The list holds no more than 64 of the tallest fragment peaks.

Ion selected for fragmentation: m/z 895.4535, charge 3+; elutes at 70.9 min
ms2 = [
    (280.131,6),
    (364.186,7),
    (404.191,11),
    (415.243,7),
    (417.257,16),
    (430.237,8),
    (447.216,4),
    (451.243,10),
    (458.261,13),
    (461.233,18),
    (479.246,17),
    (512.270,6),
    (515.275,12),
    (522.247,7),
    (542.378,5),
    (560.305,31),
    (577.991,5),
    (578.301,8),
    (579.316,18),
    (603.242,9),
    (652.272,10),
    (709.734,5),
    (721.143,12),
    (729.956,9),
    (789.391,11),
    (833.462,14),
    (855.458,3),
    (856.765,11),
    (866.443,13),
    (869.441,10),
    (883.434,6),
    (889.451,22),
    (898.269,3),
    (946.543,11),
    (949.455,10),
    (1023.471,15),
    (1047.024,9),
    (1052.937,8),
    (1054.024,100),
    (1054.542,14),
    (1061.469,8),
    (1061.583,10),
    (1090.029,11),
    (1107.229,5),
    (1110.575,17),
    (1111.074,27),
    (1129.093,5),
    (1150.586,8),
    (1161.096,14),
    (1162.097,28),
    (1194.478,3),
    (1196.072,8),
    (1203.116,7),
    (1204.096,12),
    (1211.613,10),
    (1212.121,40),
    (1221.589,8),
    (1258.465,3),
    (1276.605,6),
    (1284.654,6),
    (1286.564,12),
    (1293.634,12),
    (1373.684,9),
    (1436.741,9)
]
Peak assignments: y12 1373.684, y18(2+) 1054.024, y19(2+) +L 1110.575, y20(2+) +T 1161.096, y21(2+) +T 1211.613, b3 +VYT 364.186, b9 1061.583, y9-H2O(2+) 522.247, y21-NH3(2+) 1203.116, y22-NH3(2+) 1284.654, b4-H2O 447.216, b5-H2O 560.305, b21-H2O(2+) 1212.121, parent-H2O(3+) 889.451, internal YTTL 479.246, y19(2+)+i 1111.074
Peptide: VYTTLPIC(+57.02)ILHVVNNDTMEQVPK (prob. 0.90)
Elemental formula: C119H194N30O36S2 | Precursor mass error: -12.2 ppm | Intensity explained: 41% | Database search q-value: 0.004 | Neutral mass: 2683.339 Da | Order not fixed by the main ion series: V1-Y2, P6-I9, L10-H11, V12-K23

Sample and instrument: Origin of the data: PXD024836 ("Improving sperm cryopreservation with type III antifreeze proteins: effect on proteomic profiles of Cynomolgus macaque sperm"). Sample conditions: organism: Macaca fascicularis; material: sperm. Digestion: trypsin. The mass spectrometer used for acquisition was timsTOF Pro.